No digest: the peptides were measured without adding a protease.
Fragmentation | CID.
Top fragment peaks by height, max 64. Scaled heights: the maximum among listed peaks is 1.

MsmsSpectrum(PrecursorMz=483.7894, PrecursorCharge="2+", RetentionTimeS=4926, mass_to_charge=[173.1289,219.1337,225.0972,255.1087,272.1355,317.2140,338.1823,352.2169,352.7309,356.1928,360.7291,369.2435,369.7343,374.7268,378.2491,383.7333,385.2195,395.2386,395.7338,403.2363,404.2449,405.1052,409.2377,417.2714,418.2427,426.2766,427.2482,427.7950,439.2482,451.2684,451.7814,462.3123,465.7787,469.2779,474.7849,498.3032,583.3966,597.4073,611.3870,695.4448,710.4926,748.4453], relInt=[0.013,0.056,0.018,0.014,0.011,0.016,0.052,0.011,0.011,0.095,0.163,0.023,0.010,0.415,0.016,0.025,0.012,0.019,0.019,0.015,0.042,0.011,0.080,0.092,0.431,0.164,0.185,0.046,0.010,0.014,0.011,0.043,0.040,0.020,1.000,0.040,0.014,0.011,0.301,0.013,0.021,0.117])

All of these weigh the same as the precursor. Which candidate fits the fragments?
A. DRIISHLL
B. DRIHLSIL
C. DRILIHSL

DRILIHSL, labeled C.

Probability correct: 0.99
Identified fragments: p-18^2+ 474.7849 | b(7)^2+ 418.2427 | b(6)^2+ 374.7268 | b(5) 611.3870 | y(7)^2+ 426.2766 | b(6) 748.4453 | y(3) 356.1928 | y(7)-18^2+ 417.2714 | b(7)-18^2+ 409.2377 | y(2) 219.1337 | y(3)-18 338.1823 | b(4) 498.3032 | y(4) 469.2779 | internal HS 225.0972 | a(5) 583.3966 | y(4)-18 451.2684 | b(2)-17 255.1087 | y(6) 695.4448 | b(3) 385.2195 | b(2) 272.1355